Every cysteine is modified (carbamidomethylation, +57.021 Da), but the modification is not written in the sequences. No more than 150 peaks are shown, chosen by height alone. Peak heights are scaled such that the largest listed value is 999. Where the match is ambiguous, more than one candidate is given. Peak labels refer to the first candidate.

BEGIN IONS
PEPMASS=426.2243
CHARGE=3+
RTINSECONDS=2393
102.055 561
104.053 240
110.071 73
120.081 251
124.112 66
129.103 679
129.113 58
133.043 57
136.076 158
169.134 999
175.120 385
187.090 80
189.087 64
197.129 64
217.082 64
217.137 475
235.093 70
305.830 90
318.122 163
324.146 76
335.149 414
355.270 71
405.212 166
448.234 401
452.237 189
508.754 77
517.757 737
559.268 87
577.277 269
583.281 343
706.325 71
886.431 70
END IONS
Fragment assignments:
* 169.134 = b3-18^2
* 102.055 = Imm-E
* 335.149 = y2
* 448.234 = y3
* 175.120 = y1
* 577.277 = y4
* 318.122 = y2-17
* 559.268 = y4-18
* 355.270 = b3
* 706.325 = y5
* 129.113 = Imm-R
* 133.043 = Imm-C(cam)
Matches:
- LKLSEEELCR (0.98)
Modified residues: only the fixed ones
Molecular formula: C53H93N15O19S
Theoretical neutral mass: 1275.6493 Da
Matched intensity: 47%
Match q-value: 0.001
From protein: D-3-phosphoglycerate dehydrogenase (BN1205_091750, B9PNE7)
Protein positions: 42-51
Observed mass: 1275.651 Da
Order not shown by the fragments: L1-L3, S4-E5

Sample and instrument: Sample origin: Toxoplasma gondii RH. The study looks for proteins that interact with the Toxoplasma gondii guanylate cyclase (GC) complex using BioID proximity labeling. Tachyzoites expressing endogenously tagged GC-BirA-3HA and parental untagged tachyzoites were labeled with biotin, and biotinylated proteins were captured on streptavidin beads and identified by LC-MS/MS, with two biological replicates per line. Experimental condition: strain: RH; material: tachyzoites (purified from human foreskin fibroblasts); treatment: biotin 160 µM; time: 18 h; medium: D10 medium on human foreskin fibroblasts; extract: streptavidin pull-down of biotinylated proteins, on-bead trypsin digest. The peptides come from proteins digested with trypsin. Spectra from Q Exactive.